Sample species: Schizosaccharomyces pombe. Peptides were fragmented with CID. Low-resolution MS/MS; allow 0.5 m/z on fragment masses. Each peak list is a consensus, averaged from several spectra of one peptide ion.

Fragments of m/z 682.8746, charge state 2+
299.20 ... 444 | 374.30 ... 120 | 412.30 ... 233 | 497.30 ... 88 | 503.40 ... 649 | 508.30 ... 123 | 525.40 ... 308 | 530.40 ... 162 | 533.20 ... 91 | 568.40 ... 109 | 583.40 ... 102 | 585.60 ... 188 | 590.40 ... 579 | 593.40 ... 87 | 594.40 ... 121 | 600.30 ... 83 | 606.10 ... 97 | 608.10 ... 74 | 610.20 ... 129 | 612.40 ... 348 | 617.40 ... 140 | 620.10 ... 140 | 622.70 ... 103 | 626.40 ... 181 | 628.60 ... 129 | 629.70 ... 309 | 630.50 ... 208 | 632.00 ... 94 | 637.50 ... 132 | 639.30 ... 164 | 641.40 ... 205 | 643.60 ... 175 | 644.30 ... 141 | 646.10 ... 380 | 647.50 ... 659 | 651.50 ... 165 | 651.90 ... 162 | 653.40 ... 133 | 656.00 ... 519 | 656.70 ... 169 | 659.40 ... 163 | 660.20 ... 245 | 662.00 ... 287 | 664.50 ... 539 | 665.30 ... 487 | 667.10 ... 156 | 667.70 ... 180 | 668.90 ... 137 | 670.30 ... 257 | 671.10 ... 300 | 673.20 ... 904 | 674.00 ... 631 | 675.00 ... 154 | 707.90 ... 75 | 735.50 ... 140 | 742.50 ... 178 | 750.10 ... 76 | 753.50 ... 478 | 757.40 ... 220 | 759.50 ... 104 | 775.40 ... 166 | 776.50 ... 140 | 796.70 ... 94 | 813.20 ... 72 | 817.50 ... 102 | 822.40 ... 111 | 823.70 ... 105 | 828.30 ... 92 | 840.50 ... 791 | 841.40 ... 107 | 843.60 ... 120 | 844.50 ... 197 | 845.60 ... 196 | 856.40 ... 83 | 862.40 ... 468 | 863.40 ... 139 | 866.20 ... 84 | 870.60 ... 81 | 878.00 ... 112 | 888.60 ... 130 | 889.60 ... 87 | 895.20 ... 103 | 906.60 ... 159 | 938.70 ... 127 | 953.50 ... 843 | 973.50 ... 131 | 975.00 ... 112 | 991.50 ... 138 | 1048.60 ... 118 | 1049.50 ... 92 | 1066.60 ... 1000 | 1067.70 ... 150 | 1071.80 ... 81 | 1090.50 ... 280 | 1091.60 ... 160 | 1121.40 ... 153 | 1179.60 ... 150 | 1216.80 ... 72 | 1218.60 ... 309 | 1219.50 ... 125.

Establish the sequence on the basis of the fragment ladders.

A neutral mass of 1363.735 Da follows from the precursor at m/z 682.8746 with charge 2+.

The y ladder begins at 19.018 (water plus a proton) and is read from the C-terminus:
y? 374.30: +355.28 = an open gap
y? 503.40: +129.10 = E
y? 590.40: +87.00 = S
y? 753.50: +163.10 = Y
y? 840.50: +87.00 = S
y? 953.50: +113.00 = L/I
y? 1066.60: +113.10 = L/I
y? 1179.60: +113.00 = L/I
Spacing between the final y ion and MH+: 185.14 = a gap consistent with A + N, or G + K/Q

b series, read from the N-terminus, beginning at a proton (1.007):
b? 299.20: +298.19 = an open gap
b? 412.30: +113.10 = L/I
b? 525.40: +113.10 = L/I
b? 612.40: +87.00 = S
b? 775.40: +163.00 = Y
b? 862.40: +87.00 = S
b? 991.50: +129.10 = E
b? 1090.50: +99.00 = V
b? 1218.60: +128.10 = K/Q
What is left from the last b ion to MH+ less water: 128.13 = K/Q

So far the sequence reads [185.14 Da]LLLSYSEV(K/Q)(K/Q), with masses in place of the unread parts. L stands for leucine or isoleucine, which have the same mass.

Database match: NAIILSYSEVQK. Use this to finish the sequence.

NA accounts for the 185.14 gap (calc. 185.080).
The whole peptide comes to 1363.735 Da, against 1363.735 measured.

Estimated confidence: confident, 99%
Fragment ions:
m/z 374.30: y3
m/z 503.40: y4
m/z 590.40: y5
m/z 753.50: y6
m/z 840.50: y7
m/z 953.50: y8
m/z 1066.60: y9
m/z 1179.60: y10
m/z 299.20: b3
m/z 412.30: b4
m/z 525.40: b5
m/z 612.40: b6
m/z 775.40: b7
m/z 862.40: b8
m/z 991.50: b9
m/z 1090.50: b10
m/z 1218.60: b11
m/z 508.30: b5-NH3
m/z 594.40: b6-H2O
m/z 757.40: b7-H2O
m/z 844.50: b8-H2O
m/z 973.50: b9-H2O
m/z 497.30: a5
m/z 841.40: y7 13C
m/z 863.40: b8 13C
m/z 1067.70: y9 13C
m/z 1091.60: b10 13C
m/z 1219.50: b11 13C